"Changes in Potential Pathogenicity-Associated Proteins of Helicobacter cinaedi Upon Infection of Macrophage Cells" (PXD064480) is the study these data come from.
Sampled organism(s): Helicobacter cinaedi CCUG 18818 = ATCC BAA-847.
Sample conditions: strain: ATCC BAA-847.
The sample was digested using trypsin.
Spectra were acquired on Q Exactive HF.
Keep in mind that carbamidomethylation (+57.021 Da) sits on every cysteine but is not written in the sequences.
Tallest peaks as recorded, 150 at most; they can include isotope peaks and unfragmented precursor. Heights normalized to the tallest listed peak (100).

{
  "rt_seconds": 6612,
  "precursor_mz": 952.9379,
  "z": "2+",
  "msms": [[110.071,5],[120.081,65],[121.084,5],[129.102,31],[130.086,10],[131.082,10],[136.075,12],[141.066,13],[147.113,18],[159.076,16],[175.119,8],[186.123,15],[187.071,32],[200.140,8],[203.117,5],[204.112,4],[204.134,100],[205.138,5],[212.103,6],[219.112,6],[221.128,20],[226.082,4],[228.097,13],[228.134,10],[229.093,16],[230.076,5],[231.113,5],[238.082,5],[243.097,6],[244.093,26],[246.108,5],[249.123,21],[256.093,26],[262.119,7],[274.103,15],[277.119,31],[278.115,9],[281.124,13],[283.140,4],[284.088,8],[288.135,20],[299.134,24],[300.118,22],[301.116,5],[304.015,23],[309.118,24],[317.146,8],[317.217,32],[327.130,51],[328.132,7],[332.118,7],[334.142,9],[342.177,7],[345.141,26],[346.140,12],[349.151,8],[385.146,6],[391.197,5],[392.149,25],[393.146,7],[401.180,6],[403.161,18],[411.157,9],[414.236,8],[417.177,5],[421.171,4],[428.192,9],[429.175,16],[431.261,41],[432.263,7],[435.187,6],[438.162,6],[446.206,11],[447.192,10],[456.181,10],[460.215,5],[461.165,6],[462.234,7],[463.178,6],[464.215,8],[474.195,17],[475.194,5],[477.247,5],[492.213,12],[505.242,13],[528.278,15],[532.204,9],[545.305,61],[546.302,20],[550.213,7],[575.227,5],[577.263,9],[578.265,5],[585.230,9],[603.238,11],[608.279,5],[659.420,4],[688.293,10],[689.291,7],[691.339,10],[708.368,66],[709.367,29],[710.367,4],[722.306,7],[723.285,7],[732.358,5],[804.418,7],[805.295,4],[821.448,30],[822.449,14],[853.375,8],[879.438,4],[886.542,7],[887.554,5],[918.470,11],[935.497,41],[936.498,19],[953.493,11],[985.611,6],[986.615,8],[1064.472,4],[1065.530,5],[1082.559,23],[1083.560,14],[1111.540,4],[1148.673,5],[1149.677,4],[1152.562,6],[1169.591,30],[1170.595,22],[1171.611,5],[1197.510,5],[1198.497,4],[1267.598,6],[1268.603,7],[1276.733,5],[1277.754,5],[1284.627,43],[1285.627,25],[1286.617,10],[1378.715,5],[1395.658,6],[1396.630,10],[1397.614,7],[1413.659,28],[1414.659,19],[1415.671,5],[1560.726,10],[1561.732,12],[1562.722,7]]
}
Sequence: ADGTFEDSFNLYNNIGK [99%]
PTMs: none
Formula: C84H121N21O30
Calculated monoisotopic mass: 1903.8588 Da
Mass error: +1.3 ppm
Explained intensity: 68%
Backbone bonds with an ion: 15 of 16
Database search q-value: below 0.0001
Source protein: 26 kDa antigen (ahpC, A0AAI8QGK0)
Taxon: Helicobacter cinaedi
Observed mass: 1903.861 Da
Stretches of unproven order: A1-D2
Identified fragments: y1 = 147.113 | y2 = 204.134 | y3 = 317.217 | y4 = 431.261 | y5 = 545.305 | y6 = 708.368 | y7 = 821.448 | y8 = 935.497 | y9 = 1082.559 | y10 = 1169.591 | y11 = 1284.627 | y12 = 1413.659 | y13 = 1560.726 | b2 = 187.071 | b3 = 244.093 | b4 = 345.141 | b5 = 492.213 | b11 = 1197.510 | y1-H2O = 129.102 | y1-NH3 = 130.086 | y2-H2O = 186.123 | y4-NH3 = 414.236 | y5-NH3 = 528.278 | y6-NH3 = 691.339 | y7-NH3 = 804.418 | y8-NH3 = 918.470 | y9-NH3 = 1065.530 | y10-NH3 = 1152.562 | y11-NH3 = 1267.598 | y12-H2O = 1395.658 | y12-NH3 = 1396.630 | b3-H2O = 226.082 | b4-H2O = 327.130 | b5-H2O = 474.195 | b6-H2O = 603.238 | b8-H2O = 805.295 | a2 = 159.076 | a4 = 317.146 | a5 = 464.215 | internal NL-CO = 200.140 | internal TF-CO = 221.128 | internal NL = 228.134 | internal NN = 229.093 | internal TF-H2O = 231.113 | internal TF = 249.123 | internal DGT-H2O = 256.093 | internal FN = 262.119 | internal DGT = 274.103 | internal FE = 277.119 | internal YN = 278.115 | internal NNI = 342.177 | internal SFN = 349.151 | internal NLY = 391.197 | internal DGTF = 421.171 | internal GTFE = 435.187 | internal SFNL = 462.234 | internal NLYN = 505.242 | immonium F = 120.081 | immonium Y = 136.075 | immonium F iso1 = 121.084 | y2 iso1 = 205.138 | b4-H2O iso1 = 328.132 | y4 iso1 = 432.263 | y6 iso1 = 709.367 | y6 iso2 = 710.367 | y7 iso1 = 822.449 | y8 iso1 = 936.498 | y9 iso1 = 1083.560 | y10 iso1 = 1170.595 | y11-NH3 iso1 = 1268.603 | y11 iso1 = 1285.627 | y12 iso1 = 1414.659 | y12 iso2 = 1415.671 | y13 iso1 = 1561.732 | y13 iso2 = 1562.722